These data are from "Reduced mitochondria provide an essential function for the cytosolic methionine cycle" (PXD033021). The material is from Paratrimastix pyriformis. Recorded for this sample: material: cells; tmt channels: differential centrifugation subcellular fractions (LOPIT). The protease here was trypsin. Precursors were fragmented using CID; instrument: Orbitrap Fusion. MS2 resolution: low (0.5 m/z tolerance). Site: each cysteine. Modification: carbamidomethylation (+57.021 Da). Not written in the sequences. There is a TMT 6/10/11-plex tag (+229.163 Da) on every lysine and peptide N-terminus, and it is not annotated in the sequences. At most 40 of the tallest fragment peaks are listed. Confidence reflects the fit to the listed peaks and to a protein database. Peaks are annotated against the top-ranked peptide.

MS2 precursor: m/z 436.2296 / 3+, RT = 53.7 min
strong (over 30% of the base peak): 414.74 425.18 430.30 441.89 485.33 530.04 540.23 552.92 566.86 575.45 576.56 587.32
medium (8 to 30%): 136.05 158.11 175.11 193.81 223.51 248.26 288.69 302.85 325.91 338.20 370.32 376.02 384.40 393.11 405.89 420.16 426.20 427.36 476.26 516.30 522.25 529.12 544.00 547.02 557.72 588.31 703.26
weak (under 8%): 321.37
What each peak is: 136.05 [imm Y], 158.11 [y1-NH3], 175.11 [y1], 193.81 [b1²⁺], 302.85 [b3²⁺], 321.37 [y2-NH3], 338.20 [y2], 384.40 [b4²⁺], 425.18 [y3], 426.20 [y3+i], 430.30 [p-H2O³⁺], 441.89 [b5²⁺], 476.26 [b6-H2O²⁺], 485.33 [b6²⁺], 516.30 [b2-NH3], 540.23 [y4], 557.72 [b7-H2O²⁺], 566.86 [b7²⁺], 703.26 [y5]
Ranked matches:
- RFAYDSYR (0.99)
Mods: only the fixed ones
Elemental formula: C57[13C]4H88N15[15N]O16
Precursor error: +0.1 ppm
Share of listed intensity explained: 53%
Cleavages seen: 6 of 7
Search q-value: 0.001
Observed mass: 1305.667 Da
Residues the ladder does not order: F2-A3